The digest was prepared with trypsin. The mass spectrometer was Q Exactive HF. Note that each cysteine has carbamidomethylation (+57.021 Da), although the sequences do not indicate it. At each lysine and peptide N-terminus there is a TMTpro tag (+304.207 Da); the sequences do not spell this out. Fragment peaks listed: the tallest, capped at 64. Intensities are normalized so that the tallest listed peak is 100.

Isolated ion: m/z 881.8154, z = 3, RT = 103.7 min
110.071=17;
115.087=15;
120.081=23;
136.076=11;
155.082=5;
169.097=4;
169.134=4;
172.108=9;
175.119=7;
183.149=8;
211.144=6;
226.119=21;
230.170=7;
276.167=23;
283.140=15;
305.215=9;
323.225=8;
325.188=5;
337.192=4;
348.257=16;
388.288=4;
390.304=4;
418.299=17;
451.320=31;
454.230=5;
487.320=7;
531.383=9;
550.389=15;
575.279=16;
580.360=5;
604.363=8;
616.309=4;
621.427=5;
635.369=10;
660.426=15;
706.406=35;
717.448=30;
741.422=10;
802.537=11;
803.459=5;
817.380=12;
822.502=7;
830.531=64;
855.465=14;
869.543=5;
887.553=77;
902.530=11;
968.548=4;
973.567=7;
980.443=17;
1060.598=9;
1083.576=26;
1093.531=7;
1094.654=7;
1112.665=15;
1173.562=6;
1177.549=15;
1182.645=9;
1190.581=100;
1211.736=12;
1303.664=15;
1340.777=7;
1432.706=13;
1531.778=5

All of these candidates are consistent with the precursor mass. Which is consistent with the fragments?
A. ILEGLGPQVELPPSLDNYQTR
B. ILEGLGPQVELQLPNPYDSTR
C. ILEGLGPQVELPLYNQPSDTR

C. Matched b and y ions stand at 16 for A, 15 for B and 19 for C.

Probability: 99%
What each peak is: 1190.581 y10, 887.553 b6, 830.531 b5, 717.448 b4, 276.167 y2, 226.119 internal-PQ, 418.299 b1, 980.443 y8, 575.279 y5, 1303.664 y11, 1112.665 b8, 283.140 internal-GPQ, 660.426 b3, 1432.706 y12, 1211.736 b9, 817.380 y7, 136.076 Imm-Y, 802.537 a5, 305.215 whole tag, 531.383 b2, 183.149 internal-LP-CO, 1340.777 b10, 1094.654 b8-H2O, 1093.531 y9, 175.119 y1, 211.144 internal-LP, 1173.562 y10-NH3, 869.543 b6-H2O, 454.230 internal-PQVE, 1531.778 y13, 325.188 internal-PQV, 155.082 internal-GP, 616.309 internal-PLYNQ, 390.304 a1